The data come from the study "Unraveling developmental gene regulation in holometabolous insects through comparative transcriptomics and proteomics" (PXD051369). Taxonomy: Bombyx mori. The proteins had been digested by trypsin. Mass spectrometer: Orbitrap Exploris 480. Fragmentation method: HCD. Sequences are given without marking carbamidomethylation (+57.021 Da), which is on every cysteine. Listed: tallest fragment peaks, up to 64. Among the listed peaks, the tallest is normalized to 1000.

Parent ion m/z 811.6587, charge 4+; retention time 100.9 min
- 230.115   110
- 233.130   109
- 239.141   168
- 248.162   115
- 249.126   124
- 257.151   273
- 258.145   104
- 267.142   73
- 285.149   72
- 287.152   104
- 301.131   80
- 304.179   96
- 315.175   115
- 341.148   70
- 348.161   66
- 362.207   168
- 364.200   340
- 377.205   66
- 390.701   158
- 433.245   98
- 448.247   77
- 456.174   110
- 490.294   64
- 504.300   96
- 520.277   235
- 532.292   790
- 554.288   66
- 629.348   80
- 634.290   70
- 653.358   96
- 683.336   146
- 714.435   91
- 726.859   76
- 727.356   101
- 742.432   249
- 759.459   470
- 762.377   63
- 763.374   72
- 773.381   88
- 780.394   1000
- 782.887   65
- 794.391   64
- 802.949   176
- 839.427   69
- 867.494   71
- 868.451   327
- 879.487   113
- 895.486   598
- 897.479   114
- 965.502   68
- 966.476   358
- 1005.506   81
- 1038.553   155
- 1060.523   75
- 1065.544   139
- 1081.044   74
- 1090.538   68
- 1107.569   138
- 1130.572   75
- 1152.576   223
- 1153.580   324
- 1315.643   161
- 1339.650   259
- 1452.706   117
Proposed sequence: FRVEPLH[+15.9949]PDQDQTLVHYSVWPYSASQK (90%)
Formula: C148H215N39O44; Share of listed intensity explained: 66%; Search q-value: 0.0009; Precursor neutral mass: 3242.606 Da; Residues the ladder does not order: F1-R2, V3-E4, P8-D9, Q10-V15, S25-K27
Fragment matches:
  230.115 internal QT
  258.145 y_2-NH3
  287.152 b_2-NH3
  301.131 internal HY
  304.179 b_2
  315.175 b_5++
  341.148 internal PDQ
  348.161 internal PYS
  362.207 y_3
  364.200 internal PLH[+15.9949]
  390.701 y_7++
  433.245 y_4
  448.247 b_7++
  456.174 internal PDQD
  504.300 a_4
  520.277 y_5
  532.292 b_4
  554.288 b_9++
  629.348 b_5
  634.290 internal PYSASQ
  683.336 y_6
  714.435 a_6
  726.859 y_12++
  727.356 y_12++ iso1
  742.432 b_6
  762.377 y_7-H2O
  763.374 y_7-NH3
  780.394 y_7
  867.494 a_7
  895.486 b_7
  966.476 y_8
  1060.523 y_18-NH3++
  1065.544 y_9
  1081.044 b_18-H2O++
  1090.538 b_9-NH3
  1107.569 b_9
  1130.572 b_19-H2O++
  1152.576 y_10
  1315.643 y_11
  1452.706 y_12